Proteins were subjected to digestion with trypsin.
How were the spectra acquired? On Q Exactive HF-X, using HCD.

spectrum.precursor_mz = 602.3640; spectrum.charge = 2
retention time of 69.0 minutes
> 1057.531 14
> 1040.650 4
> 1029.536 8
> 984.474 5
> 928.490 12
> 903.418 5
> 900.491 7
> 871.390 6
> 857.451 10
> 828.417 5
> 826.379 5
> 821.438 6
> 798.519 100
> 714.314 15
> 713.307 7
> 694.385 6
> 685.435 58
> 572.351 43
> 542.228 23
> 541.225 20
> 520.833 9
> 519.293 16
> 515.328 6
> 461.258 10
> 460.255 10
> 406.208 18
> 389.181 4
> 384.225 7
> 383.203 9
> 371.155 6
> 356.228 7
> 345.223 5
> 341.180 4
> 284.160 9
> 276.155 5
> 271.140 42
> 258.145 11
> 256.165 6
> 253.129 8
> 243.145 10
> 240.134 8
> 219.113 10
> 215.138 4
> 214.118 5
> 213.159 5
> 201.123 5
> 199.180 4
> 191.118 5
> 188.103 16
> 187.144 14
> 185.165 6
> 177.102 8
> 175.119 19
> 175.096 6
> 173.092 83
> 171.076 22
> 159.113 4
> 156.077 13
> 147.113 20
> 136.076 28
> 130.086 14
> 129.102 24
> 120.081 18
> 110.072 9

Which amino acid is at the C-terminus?
Arginine, symbol R.

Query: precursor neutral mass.
1202.713 Da [(m/z − 1.00728) × 2].

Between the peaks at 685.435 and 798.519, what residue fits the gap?
Delta = 113.084; match: leucine or isoleucine (L/I) (residue mass 113.084).

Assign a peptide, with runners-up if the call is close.
YK[GG]LLGGLAVR
Estimated probability: 99%

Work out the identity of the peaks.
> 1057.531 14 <?>
> 1040.650 4 <y(9)>
> 1029.536 8 <?>
> 984.474 5 <?>
> 928.490 12 <?>
> 903.418 5 <?>
> 900.491 7 <?>
> 871.390 6 <?>
> 857.451 10 <?>
> 828.417 5 <?>
> 826.379 5 <?>
> 821.438 6 <?>
> 798.519 100 <y(8)>
> 714.314 15 <?>
> 713.307 7 <?>
> 694.385 6 <?>
> 685.435 58 <y(7)>
> 572.351 43 <y(6)>
> 542.228 23 <?>
> 541.225 20 <?>
> 520.833 9 <y(9)++>
> 519.293 16 <b(3)>
> 515.328 6 <y(5)>
> 461.258 10 <?>
> 460.255 10 <?>
> 406.208 18 <b(2)>
> 389.181 4 <b(2)-NH3>
> 384.225 7 <?>
> 383.203 9 <?>
> 371.155 6 <?>
> 356.228 7 <?>
> 345.223 5 <y(3)>
> 341.180 4 <?>
> 284.160 9 <?>
> 276.155 5 <?>
> 271.140 42 <?>
> 258.145 11 <?>
> 256.165 6 <?>
> 253.129 8 <?>
> 243.145 10 <?>
> 240.134 8 <?>
> 219.113 10 <?>
> 215.138 4 <?>
> 214.118 5 <?>
> 213.159 5 <?>
> 201.123 5 <?>
> 199.180 4 <?>
> 191.118 5 <?>
> 188.103 16 <?>
> 187.144 14 <?>
> 185.165 6 <?>
> 177.102 8 <?>
> 175.119 19 <y(1)>
> 175.096 6 <?>
> 173.092 83 <?>
> 171.076 22 <?>
> 159.113 4 <?>
> 156.077 13 <?>
> 147.113 20 <?>
> 136.076 28 <Y immonium>
> 130.086 14 <?>
> 129.102 24 <?>
> 120.081 18 <?>
> 110.072 9 <?>

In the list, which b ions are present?
b2 and b3.

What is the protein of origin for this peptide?
40S ribosomal protein S3 (A0A0F7SFI7), residues 111 to 120.

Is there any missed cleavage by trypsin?
No, none.